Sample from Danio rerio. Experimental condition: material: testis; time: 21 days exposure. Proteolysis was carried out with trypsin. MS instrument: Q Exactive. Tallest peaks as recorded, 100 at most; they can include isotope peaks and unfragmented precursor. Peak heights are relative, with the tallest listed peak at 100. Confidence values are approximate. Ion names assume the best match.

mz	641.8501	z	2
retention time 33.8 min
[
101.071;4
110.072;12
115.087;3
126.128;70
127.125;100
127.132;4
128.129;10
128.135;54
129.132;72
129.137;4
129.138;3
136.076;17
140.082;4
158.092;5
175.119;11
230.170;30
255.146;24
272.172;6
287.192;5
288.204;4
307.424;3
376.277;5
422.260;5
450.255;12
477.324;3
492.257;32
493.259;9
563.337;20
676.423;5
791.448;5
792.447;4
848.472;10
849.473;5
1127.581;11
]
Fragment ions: 126.128 tag reporter | 127.125 tag reporter | 127.132 tag reporter | 128.129 tag reporter | 128.135 tag reporter | 129.132 tag reporter | 129.137 tag reporter | 129.138 tag reporter | 136.076 imm Y | 158.092 y1-NH3 | 175.119 y1 | 230.170 tag ion | 255.146 y2-NH3 | 272.172 y2 | 287.192 b1 | 422.260 a2 | 450.255 b2 | 492.257 y4 | 493.259 y4 M+1 | 563.337 b3 | 676.423 b4 | 791.448 b5 | 792.447 b5 M+1 | 848.472 b6 | 849.473 b6 M+1
Likeliest peptide: (+229.16)-GYLIDGYPR [confident]
Mods: a TMT 6/10/11-plex tag on the N-terminus
Calculated monoisotopic mass: 1281.6920 Da
Mass error: -5.0 ppm
Share of listed intensity explained: 91%
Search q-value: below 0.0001
Species: Danio rerio
Observed mass: 1281.686 Da
Order taken from the database: none